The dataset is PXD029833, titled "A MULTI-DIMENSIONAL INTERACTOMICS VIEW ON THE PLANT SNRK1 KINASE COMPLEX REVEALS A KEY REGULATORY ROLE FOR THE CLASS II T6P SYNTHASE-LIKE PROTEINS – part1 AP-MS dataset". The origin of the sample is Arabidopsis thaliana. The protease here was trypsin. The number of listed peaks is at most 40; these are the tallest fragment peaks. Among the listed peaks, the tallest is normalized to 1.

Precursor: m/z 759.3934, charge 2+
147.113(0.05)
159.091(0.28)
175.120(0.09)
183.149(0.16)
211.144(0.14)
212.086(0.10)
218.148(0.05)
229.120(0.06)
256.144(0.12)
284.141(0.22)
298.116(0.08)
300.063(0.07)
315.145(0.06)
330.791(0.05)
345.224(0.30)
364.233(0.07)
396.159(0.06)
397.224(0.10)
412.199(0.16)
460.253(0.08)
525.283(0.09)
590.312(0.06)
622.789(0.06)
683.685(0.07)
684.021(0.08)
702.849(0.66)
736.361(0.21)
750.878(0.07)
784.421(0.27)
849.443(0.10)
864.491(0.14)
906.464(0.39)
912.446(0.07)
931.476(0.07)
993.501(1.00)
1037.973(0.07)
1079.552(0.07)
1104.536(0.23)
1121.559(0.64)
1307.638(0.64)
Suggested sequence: LPWQSGLFEDGLR, probability 0.99
Modifications: none
Elemental formula: C70H104N18O20
Mass error: +3.2 ppm
Explained intensity: 79%
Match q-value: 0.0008
Termini: one end was not made by the enzyme
Residues whose order the peaks leave open: F8-E9, G11-L12
Explained peaks: 993.501 y(9), 702.849 y(12)++, 1307.638 y(11), 1121.559 y(10), 906.464 y(8), 345.224 y(3), 159.091 imm(W), 1104.536 y(10)-NH3, 284.141 PW internal, 736.361 y(6), 412.199 PWQ internal, 183.149 a(2), 211.144 b(2), 256.144 PW-CO internal, 397.224 b(3), 849.443 y(7), 175.120 y(1), 525.283 b(4), 460.253 y(4), 750.878 parent-NH3++, 315.145 WQ internal